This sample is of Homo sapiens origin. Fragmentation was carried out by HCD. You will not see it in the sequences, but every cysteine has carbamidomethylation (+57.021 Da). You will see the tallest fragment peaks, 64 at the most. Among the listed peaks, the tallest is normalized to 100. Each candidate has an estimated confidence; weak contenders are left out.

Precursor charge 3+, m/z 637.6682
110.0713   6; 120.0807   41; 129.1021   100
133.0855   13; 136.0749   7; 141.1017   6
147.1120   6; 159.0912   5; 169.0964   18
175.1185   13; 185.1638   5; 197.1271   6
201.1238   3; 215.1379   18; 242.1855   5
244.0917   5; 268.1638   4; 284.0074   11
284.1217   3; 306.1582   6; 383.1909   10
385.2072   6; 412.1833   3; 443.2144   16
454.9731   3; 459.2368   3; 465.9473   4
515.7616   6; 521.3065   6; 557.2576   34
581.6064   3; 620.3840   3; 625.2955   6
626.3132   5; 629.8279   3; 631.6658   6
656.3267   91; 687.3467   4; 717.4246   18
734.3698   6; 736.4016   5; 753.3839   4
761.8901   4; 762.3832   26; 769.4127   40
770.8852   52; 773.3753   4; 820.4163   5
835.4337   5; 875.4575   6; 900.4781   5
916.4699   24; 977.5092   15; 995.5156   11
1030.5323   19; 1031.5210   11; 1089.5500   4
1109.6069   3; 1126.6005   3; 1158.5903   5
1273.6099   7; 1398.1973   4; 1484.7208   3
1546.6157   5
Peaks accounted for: imm(H) (110.0713) | imm(F) (120.0807) | internal-PA-28 (141.1017) | internal-PA (169.0964) | y1 (175.1185) | a2 (215.1379) | internal-LK (242.1855) | internal-DGA (244.0917) | internal-PAV (268.1638) | y2 (306.1582) | internal-PAVD (383.1909) | y6^2 (385.2072) | y3 (443.2144) | y8^2 (515.7616) | b5-18 (521.3065) | y4 (557.2576) | b6-18 (620.3840) | parent-18^3 (631.6658) | y5 (656.3267) | b7-17 (736.4016) | y14-18^2 (761.8901) | y14-17^2 (762.3832) | y6 (769.4127) | y14^2 (770.8852) | y7 (916.4699) | b10-18 (977.5092) | b10 (995.5156) | y8 (1030.5323) | y10 (1158.5903) | y11 (1273.6099)
Potential peptides:
* ELKPAVDGANFIVNHMR - firm, 99%
Modifications: none | Formula: C84H135N25O24S | Calculated mass: 1909.9833 Da | From protein: Acetylcholine receptor subunit delta (CHRND, Q07001) | Residues: 434-450 | Species: Homo sapiens | Observed mass: 1909.983 Da